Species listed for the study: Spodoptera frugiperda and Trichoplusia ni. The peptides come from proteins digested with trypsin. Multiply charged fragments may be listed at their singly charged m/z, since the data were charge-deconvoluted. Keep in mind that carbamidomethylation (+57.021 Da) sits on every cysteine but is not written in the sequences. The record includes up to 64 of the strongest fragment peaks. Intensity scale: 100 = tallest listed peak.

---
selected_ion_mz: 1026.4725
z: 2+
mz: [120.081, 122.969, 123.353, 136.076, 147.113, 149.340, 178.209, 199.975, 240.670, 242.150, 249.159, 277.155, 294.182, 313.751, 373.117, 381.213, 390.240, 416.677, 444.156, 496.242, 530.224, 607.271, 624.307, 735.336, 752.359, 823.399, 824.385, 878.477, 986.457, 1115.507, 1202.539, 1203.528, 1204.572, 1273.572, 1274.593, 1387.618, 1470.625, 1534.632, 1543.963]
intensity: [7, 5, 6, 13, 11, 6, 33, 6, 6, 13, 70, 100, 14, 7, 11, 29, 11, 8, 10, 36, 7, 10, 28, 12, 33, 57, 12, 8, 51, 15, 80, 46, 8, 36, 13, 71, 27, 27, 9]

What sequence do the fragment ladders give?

A neutral mass of 2050.930 Da follows from the precursor at m/z 1026.4725 with charge 2+.

The y ions, taken from the C-terminus, build up from water plus a proton (19.018):
y1 147.113: +128.095 = K
y2 294.182: +147.069 = F
y3 381.213: +87.031 = S
y4 496.242: +115.029 = D
y5 624.307: +128.065 = Q
y6 752.359: +128.052 = Q
y7 823.399: +71.040 = A
y8 986.457: +163.058 = Y
y9 1115.507: +129.050 = E
y10 1202.539: +87.032 = S
y11 1273.572: +71.033 = A
y12 1387.618: +114.046 = N
Last y ion to whole peptide (MH+): 664.32 = residues left unassigned

From a start of one proton (1.007), the b ions read from the N-terminal end:
b2 277.155: +276.148 = maybe L/I + Y; order not shown
b3 390.240: +113.085 = L/I

b 390.240 plus y 1387.618 differs from the neutral mass plus two protons by 275.09 = maybe M(+15.99) + Q; order not shown

What the steps support is <gap 276.148>L<gap 275.09>NASEYAQQDSFK; they leave the rest open. Any L could be I.

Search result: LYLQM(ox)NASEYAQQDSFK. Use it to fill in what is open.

276.148 Da is LY, whose residues add up to 276.147.
275.09 Da is QM(ox), whose residues add up to 275.094.
Calculated mass 2050.931 Da; observed 2050.930 Da.

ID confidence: 99%
Annotation: 120.081 -> F immonium, 136.076 -> Y immonium, 147.113 -> y1, 242.150 -> int(LQ), 249.159 -> a2, 277.155 -> b2, 294.182 -> y2, 381.213 -> y3, 390.240 -> b3, 496.242 -> y4, 607.271 -> y5-17, 624.307 -> y5, 735.336 -> y6-17, 752.359 -> y6, 823.399 -> y7, 986.457 -> y8, 1115.507 -> y9, 1202.539 -> y10, 1273.572 -> y11, 1387.618 -> y12